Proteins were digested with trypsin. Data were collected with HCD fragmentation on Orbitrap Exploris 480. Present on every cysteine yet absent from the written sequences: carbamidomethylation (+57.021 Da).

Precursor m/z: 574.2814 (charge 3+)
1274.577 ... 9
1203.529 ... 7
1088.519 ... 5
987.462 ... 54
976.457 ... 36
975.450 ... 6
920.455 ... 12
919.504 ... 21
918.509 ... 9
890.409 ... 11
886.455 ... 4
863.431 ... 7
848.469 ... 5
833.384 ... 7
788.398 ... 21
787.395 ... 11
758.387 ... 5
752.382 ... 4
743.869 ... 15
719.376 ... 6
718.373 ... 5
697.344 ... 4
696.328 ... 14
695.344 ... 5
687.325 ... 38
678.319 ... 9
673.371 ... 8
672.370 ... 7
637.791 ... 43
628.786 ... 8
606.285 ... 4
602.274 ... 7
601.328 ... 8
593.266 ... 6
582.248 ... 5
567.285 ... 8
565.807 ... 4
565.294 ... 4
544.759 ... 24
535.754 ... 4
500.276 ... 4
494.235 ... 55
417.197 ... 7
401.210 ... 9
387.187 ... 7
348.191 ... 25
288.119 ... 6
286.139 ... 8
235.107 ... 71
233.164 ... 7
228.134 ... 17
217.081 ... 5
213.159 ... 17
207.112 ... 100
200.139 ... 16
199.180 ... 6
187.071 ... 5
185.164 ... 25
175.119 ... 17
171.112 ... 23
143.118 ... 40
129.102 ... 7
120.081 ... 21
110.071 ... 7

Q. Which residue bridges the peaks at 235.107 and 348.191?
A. gap=113.084; residue=leucine or isoleucine (L/I); residue mass=113.084

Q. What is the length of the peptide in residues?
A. 15 amino acid residues.

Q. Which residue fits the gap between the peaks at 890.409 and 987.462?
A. The gap comes to 97.053. The residue that fits is proline (P), residue mass 97.053.

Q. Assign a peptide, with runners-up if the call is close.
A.
1. SFIVADTPGHEQYTR	99%

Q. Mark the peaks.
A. H immonium at 110.071, F immonium at 120.081, y(1) at 175.119, internal IV-CO at 185.164, internal AD at 187.071, a(2) at 207.112, internal IV at 213.159, internal DT at 217.081, b(2) at 235.107, internal VAD at 286.139, internal ADT at 288.119, b(3) at 348.191, internal VADT at 387.187, y(6)^2 at 417.197, y(8)^2 at 494.235, y(9)-H2O^2 at 535.754, y(9)^2 at 544.759, y(4) at 567.285, y(10)-H2O^2 at 593.266, y(10)^2 at 602.274, y(11)-H2O^2 at 628.786, y(11)^2 at 637.791, y(5)-H2O at 678.319, y(12)^2 at 687.325, y(5) at 696.328, y(13)^2 at 743.869, y(6) at 833.384, y(7) at 890.409, y(8) at 987.462, y(9) at 1088.519, y(10) at 1203.529, y(11) at 1274.577
Another precursor seems to contribute: AVGMDASLPER (2+, m/z 573.28): b(2) at 171.112, b(3) at 228.134, y(5) at 601.328, y(6) at 672.370, y(7) at 787.395, y(9) at 975.450